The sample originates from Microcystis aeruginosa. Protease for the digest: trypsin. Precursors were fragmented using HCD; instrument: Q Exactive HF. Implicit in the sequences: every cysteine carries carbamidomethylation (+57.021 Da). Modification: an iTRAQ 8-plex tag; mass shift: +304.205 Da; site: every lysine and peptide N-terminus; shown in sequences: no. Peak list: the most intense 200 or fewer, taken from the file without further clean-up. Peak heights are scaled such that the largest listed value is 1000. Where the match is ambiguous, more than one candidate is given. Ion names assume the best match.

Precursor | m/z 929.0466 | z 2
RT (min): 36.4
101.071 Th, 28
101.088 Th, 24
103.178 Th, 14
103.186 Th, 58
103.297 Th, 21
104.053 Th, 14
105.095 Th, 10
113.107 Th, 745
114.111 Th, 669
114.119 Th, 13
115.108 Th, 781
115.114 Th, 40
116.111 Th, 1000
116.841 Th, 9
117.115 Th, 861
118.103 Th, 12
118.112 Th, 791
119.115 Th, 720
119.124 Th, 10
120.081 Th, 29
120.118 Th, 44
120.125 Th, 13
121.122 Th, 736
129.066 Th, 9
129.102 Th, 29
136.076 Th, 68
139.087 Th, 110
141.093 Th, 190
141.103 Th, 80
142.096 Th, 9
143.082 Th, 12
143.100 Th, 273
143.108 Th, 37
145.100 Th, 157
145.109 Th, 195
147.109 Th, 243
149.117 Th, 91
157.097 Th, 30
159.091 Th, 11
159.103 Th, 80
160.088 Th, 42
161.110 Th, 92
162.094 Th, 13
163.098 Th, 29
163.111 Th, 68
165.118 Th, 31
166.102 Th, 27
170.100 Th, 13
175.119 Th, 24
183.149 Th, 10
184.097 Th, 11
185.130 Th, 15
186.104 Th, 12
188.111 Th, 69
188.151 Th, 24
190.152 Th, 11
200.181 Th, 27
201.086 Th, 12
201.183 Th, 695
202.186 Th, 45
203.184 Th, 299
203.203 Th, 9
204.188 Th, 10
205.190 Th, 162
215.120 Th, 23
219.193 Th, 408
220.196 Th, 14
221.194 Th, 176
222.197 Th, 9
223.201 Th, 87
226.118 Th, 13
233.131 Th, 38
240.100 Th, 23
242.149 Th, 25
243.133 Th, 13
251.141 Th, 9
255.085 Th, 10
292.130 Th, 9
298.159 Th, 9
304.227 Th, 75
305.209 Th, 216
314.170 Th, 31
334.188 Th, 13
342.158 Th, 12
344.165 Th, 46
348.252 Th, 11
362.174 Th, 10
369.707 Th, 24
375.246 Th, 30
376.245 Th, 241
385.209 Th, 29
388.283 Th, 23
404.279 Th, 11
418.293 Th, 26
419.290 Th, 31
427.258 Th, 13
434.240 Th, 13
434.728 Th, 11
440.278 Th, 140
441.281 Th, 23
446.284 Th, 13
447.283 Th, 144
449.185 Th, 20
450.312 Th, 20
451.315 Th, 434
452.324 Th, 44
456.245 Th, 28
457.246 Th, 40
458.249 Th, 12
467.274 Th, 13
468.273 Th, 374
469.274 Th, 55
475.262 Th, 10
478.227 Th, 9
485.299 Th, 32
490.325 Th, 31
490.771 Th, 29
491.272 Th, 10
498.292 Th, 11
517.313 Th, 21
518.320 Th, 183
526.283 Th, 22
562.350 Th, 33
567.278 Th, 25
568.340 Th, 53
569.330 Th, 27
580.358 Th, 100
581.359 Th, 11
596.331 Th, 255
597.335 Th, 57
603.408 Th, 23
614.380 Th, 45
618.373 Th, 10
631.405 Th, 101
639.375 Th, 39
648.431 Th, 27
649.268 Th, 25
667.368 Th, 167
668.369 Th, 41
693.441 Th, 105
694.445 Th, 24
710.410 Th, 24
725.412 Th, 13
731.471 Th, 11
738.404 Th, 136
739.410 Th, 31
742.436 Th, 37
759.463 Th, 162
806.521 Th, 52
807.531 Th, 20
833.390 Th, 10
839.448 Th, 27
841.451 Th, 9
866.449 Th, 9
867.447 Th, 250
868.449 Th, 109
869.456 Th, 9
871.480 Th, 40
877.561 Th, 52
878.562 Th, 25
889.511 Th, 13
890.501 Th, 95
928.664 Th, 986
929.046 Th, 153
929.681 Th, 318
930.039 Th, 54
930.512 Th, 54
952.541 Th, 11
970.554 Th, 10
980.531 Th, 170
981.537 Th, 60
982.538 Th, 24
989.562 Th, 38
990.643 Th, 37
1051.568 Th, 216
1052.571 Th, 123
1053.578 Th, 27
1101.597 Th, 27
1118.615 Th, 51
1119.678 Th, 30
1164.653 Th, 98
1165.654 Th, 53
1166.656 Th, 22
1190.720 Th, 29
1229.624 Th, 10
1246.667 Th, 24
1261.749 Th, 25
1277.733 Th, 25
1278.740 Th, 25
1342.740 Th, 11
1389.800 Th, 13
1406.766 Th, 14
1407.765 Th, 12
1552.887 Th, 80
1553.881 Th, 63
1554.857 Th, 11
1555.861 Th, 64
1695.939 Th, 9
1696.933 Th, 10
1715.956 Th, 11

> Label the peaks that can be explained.
451.315 is y1, 580.358 is y2, 693.441 is y3, 806.521 is y4, 877.561 is y5, 990.643 is y6, 1119.678 is y7, 1190.720 is y8, 1261.749 is y9, 468.273 is b1, 596.331 is b2, 667.368 is b3, 738.404 is b4, 867.447 is b5, 980.531 is b6, 1051.568 is b7, 1164.653 is b8, 1277.733 is b9, 1406.766 is b10, 562.350 is y2-H2O, 440.278 is a1, 568.340 is a2, 639.375 is a3, 710.410 is a4, 839.448 is a5, 952.541 is a6, 929.046 is parent²⁺, 314.170 is int. AEL, 385.209 is int. AAEL, 101.071 is imm(Q), 136.076 is imm(Y), 305.209 is intact tag, 113.107 is reporter ion, 114.111 is reporter ion, 114.119 is reporter ion, 115.108 is reporter ion, 115.114 is reporter ion, 116.111 is reporter ion, 117.115 is reporter ion, 118.103 is reporter ion, 118.112 is reporter ion, 119.115 is reporter ion, 120.118 is reporter ion, 121.122 is reporter ion, 441.281 is a1 iso1, 469.274 is b1 iso1, 581.359 is y2 iso1, 597.335 is b2 iso1, 668.369 is b3 iso1, 694.445 is y3 iso1, 739.410 is b4 iso1, 807.531 is y4 iso1, 868.449 is b5 iso1, 869.456 is b5 iso2, 878.562 is y5 iso1, 981.537 is b6 iso1, 982.538 is b6 iso2, 1052.571 is b7 iso1, 1053.578 is b7 iso2, 1165.654 is b8 iso1, 1166.656 is b8 iso2, 1278.740 is b9 iso1, 1407.765 is b10 iso1

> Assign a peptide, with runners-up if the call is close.
YQAAELALLEK, probability 99%

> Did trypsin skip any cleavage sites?
Zero.